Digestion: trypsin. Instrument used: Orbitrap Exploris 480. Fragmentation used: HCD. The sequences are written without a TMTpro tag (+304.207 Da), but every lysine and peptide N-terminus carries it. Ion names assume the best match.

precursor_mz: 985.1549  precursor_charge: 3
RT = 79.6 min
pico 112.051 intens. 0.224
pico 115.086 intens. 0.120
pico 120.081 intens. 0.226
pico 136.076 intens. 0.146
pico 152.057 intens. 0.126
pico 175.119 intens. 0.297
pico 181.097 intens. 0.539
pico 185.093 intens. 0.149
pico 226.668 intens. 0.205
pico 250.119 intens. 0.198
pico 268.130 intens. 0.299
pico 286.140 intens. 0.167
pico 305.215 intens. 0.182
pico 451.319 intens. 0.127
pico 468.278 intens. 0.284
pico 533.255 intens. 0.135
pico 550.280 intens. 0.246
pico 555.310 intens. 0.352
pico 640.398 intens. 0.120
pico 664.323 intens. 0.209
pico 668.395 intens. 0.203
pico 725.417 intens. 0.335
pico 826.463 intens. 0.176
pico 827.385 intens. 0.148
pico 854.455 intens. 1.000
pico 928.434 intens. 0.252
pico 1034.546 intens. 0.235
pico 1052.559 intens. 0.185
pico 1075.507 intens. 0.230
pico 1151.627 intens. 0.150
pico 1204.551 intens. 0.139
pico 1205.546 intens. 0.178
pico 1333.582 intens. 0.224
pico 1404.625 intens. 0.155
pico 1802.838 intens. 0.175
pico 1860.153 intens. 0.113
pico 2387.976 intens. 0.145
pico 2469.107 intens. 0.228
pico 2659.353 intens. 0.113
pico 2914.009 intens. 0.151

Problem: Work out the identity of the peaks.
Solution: [(175.12, "y(1) +R"), (550.28, "y(4) +PFM"), (664.32, "y(5) +N"), (827.39, "y(6) +Y"), (928.43, "y(7) +T"), (1075.51, "y(8) +F"), (1204.55, "y(9) +E"), (1333.58, "y(10) +E"), (1404.63, "y(11) +A"), (1802.84, "y(15)"), (468.28, "b(1) +Y"), (555.31, "b(2) +S"), (668.40, "b(3) +I"), (725.42, "b(4) +G"), (854.46, "b(5) +E"), (1052.56, "b(7) +PT"), (1151.63, "b(8) +V"), (533.26, "y(4)-NH3"), (1034.55, "b(7)-H2O"), (640.40, "a(3)"), (826.46, "a(5)"), (185.09, "int. PS"), (268.13, "int. PST-H2O"), (286.14, "int. PST"), (120.08, "imm. F"), (136.08, "imm. Y"), (305.22, "tag ion"), (1205.55, "y(9) iso1")]

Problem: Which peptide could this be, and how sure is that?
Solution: YSIGEPTVPSTLAEEFTYNPFMR, 0.99

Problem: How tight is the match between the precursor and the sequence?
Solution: Theory gives m/z 985.1586; the error is then -3.8 ppm.

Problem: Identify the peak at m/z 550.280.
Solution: m/z 550.280 is identified as y(4), representing the last 4 residues (PFMR), charge 1+.

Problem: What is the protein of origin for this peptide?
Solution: Hydroxyacylglutathione hydrolase, mitochondrial (HAGH, Q16775), residues 252 to 274.

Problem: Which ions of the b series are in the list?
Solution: b1, b2, b3, b4, b5, b7 and b8.